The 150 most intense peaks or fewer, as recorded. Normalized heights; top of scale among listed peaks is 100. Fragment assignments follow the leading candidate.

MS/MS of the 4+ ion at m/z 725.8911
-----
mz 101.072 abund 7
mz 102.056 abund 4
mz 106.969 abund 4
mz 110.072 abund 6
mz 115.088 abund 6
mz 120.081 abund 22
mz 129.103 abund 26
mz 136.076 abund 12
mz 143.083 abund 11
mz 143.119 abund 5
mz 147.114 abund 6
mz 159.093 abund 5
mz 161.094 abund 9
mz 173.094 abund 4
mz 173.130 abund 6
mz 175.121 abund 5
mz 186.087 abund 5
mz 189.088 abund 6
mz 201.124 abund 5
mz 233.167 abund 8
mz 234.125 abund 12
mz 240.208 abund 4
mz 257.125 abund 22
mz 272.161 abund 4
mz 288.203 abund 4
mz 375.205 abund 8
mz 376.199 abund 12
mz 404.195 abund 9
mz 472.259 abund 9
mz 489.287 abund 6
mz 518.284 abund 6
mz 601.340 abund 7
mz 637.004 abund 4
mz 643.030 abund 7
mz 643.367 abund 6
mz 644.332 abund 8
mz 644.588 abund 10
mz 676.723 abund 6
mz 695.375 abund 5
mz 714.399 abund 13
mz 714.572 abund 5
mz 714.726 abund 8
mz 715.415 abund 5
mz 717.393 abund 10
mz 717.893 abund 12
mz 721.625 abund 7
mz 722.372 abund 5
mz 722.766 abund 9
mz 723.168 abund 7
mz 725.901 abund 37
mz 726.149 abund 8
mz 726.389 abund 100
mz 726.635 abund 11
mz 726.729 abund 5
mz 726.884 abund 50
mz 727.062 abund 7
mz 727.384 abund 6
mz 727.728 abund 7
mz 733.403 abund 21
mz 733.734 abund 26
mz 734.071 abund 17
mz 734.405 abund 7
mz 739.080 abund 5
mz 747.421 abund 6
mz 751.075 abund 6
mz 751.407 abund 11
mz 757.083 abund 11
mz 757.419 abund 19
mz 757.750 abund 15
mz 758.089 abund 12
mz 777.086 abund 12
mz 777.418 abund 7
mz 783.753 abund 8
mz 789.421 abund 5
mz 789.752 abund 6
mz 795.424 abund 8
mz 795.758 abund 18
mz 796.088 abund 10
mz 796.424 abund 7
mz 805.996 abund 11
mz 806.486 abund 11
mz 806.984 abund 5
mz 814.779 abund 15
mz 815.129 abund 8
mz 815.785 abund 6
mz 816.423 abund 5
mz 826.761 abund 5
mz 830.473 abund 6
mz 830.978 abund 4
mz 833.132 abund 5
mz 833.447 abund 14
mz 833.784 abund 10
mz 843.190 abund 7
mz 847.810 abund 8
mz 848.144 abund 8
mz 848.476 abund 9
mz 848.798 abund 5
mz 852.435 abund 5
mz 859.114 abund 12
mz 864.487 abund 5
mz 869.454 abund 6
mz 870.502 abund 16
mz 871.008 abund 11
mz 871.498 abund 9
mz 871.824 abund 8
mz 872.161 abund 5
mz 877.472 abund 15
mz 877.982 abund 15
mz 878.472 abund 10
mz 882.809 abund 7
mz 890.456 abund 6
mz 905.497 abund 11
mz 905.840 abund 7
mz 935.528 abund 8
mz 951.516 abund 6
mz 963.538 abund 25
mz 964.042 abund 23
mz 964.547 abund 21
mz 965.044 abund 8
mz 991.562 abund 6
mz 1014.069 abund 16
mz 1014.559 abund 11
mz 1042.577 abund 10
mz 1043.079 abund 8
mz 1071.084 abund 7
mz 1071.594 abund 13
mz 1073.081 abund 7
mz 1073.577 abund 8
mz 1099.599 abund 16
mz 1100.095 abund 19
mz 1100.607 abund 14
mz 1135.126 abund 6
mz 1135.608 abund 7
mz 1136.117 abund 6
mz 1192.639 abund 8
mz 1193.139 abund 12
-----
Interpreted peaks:
mz,ion
147.114,y1
601.340,y5
201.124,y5+++
805.996,y15++
870.502,y16++
963.538,y18++
1014.069,y19++
1042.577,y20++
695.375,y20+++
1071.084,y21++
714.399,y21+++
1099.599,y22++
733.403,y22+++
1135.126,y23++
757.083,y23+++
1192.639,y24++
795.424,y24+++
833.132,y25+++
143.083,b2
257.125,b3
404.195,b4
129.103,y1-H2O
115.088,a2
376.199,a4
721.625,precursor-NH3++++
186.087,int. AGG
375.205,int. NFL
102.056,immonium E
120.081,immonium F
733.734,y22+++ M+1
734.071,y22+++ M+2
734.405,y22+++ M+3
757.419,y23+++ M+1
757.750,y23+++ M+2
758.089,y23+++ M+3
795.758,y24+++ M+1
796.088,y24+++ M+2
796.424,y24+++ M+3
871.008,y16++ M+1
964.042,y18++ M+1
964.547,y18++ M+2
965.044,y18++ M+3
1043.079,y20++ M+1
1071.594,y21++ M+1
1100.095,y22++ M+1
1193.139,y24++ M+1
Interpretation: AANFLDAGGGTGEEGTAKALELILSRNPK
Estimated confidence: 99%
Not ruled out: none
Elemental formula: C125H206N36O43 | Mass error: +10.8 ppm | Share of listed intensity explained: 41% | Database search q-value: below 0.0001 | Organism: Acididesulfobacillus acetoxydans

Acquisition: Biological source: Acididesulfobacillus acetoxydans. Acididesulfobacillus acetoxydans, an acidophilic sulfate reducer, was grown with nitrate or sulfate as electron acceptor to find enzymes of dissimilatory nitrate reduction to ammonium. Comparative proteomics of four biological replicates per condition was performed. Sample conditions: strain: DSM 29876; material: cells; medium: anoxic basal medium with glycerol and yeast extract; time: mid-exponential phase; treatment: nitrate as electron acceptor (20 mM nitrate). Digestion of the proteins employed trypsin. Fragment spectra were generated by HCD and measured on Orbitrap Exploris 480.